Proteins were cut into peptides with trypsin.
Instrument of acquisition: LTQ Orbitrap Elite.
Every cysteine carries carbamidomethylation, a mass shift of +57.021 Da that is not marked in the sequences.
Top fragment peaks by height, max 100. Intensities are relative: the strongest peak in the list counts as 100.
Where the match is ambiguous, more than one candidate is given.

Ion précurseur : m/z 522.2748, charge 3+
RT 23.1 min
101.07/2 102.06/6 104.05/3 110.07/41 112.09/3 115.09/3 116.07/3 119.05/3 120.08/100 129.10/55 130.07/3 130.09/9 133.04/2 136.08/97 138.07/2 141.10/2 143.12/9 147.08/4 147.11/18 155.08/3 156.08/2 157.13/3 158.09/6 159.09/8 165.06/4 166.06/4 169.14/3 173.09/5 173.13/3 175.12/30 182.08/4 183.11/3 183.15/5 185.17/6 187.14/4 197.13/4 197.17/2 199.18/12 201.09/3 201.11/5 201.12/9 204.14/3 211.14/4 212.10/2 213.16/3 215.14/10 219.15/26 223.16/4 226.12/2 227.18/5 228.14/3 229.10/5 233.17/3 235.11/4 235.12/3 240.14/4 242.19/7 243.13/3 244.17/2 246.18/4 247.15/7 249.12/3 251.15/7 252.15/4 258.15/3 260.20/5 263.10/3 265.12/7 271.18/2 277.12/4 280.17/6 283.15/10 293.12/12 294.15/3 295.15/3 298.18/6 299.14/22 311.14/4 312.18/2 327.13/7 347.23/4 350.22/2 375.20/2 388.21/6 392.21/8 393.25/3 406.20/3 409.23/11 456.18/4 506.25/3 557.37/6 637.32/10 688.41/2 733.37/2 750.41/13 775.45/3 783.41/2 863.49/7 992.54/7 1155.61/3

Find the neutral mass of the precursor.
It comes to 1563.803 Da, via (m/z − 1.00728) × 3.

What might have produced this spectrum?
VFYYEILNNPHR [99%]

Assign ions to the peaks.
| m/z | ion |
|---|---|
| 175.12 | y1 |
| 312.18 | y2 |
| 409.23 | y3 |
| 637.32 | y5 |
| 750.41 | y6 |
| 863.49 | y7 |
| 992.54 | y8 |
| 1155.61 | y9 |
| 733.37 | y11++ |
| 247.15 | b2 |
| 158.09 | y1-NH3 |
| 295.15 | y2-NH3 |
| 392.21 | y3-NH3 |
| 506.25 | y4-NH3 |
| 219.15 | a2 |
| 199.18 | int IL-CO |
| 212.10 | int NP |
| 215.14 | int EI-CO |
| 227.18 | int IL |
| 228.14 | int LN |
| 235.12 | int PH |
| 243.13 | int EI |
| 265.12 | int YE-CO |
| 283.15 | int FY-CO |
| 293.12 | int YE |
| 299.14 | int YY-CO |
| 311.14 | int FY |
| 327.13 | int YY |
| 406.20 | int YEI |
| 456.18 | int YYE |
| 102.06 | E immonium |
| 110.07 | H immonium |
| 112.09 | R-NH3 immonium |
| 120.08 | F immonium |
| 136.08 | Y immonium |

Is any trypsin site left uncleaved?
Zero missed sites.

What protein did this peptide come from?
Tyrosine 3-monooxygenase/tryptophan 5-monooxygenase activation protein (CLF_102397, G7Y7U4, Clonorchis sinensis), residues 156 to 167 (not unique: other genes encoding it, 1).

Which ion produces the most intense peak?
Peak m/z 120.08 -> F immonium: the immonium ion of phenylalanine.